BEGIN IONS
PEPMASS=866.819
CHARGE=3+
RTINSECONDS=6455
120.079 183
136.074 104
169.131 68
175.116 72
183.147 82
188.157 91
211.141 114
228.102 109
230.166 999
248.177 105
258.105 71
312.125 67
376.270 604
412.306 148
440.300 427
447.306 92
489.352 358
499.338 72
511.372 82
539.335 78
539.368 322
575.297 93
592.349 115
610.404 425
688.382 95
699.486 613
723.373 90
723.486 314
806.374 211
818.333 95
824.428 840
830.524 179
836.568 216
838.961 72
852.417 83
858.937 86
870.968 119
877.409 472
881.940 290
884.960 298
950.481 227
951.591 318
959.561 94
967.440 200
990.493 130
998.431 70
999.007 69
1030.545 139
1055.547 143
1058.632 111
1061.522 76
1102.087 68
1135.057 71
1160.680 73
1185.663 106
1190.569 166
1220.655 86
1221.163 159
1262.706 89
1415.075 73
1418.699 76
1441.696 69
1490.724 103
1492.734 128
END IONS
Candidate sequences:
  (tmt)-PLVALLDGRDC(cam)TVEMPILK(tmt) | 99%
Mods: a TMT 6/10/11-plex tag on the N-terminus, carbamidomethylation on C11 and a TMT 6/10/11-plex tag on K19
Theoretical neutral mass: 2597.4690 Da
Backbone bonds with an ion: 13 of 18
Neutral mass: 2597.435 Da
Peaks accounted for:
376.27: y1+
489.35: y2+
699.49: y4+
830.52: y5+
959.56: y6+
1058.63: y7+
824.43: y12++
881.94: y13++
1030.55: y16++
440.30: b2+
539.37: b3+
610.40: b4+
723.49: b5+
836.57: b6+
951.59: b7+
884.96: b14++
950.48: b15++
999.01: b16++
1055.55: b17++
1262.71: b10-NH3+
990.49: b16-NH3++
412.31: a2+
511.37: a3+
183.15: internal-PI-CO
211.14: internal-PI
230.17: tag ion

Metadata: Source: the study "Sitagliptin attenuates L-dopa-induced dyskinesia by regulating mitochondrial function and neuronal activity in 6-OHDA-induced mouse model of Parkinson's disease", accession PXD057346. Organism: Mus musculus. Sample conditions: run type: fraction series; material: striatum; mixed conditions: vehicle + L-dopa and sitagliptin + L-dopa; fraction: fraction 01. Proteins were digested with trypsin. Tandem mass spectra were obtained on Orbitrap Exploris 240 by means of HCD fragmentation.